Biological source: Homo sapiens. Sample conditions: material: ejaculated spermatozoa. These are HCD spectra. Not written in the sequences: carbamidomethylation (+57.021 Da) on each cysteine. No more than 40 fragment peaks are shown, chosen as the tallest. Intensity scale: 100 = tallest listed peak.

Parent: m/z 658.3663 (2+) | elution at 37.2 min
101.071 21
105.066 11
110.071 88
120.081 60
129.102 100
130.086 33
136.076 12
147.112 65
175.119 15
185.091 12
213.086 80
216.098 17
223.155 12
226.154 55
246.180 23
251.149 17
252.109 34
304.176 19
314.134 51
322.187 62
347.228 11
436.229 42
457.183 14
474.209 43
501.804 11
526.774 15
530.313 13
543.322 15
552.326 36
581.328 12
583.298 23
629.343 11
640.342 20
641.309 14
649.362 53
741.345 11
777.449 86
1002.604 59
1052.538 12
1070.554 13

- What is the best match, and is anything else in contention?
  {"PDTPKPVSFTVK": "very high, 99%"}

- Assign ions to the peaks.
  120.081,immonium F
129.102,y1-H2O
130.086,y1-NH3
147.112,y1
185.091,a2
213.086,b2
226.154,PK internal
246.180,y2
314.134,b3
347.228,y3
501.804,y9 2+
526.774,b10-H2O 2+
543.322,y10-H2O 2+
552.326,y10 2+
581.328,y5
649.362,parent-H2O 2+
777.449,y7
1002.604,y9
1052.538,b10-H2O
1070.554,b10

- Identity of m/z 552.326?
  The signal at m/z 552.326 corresponds to y10 2+, namely the last 10 residues (TPKPVSFTVK), charge 2+.

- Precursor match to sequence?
  m/z calculated: 658.3665. Resulting error: -0.2 ppm.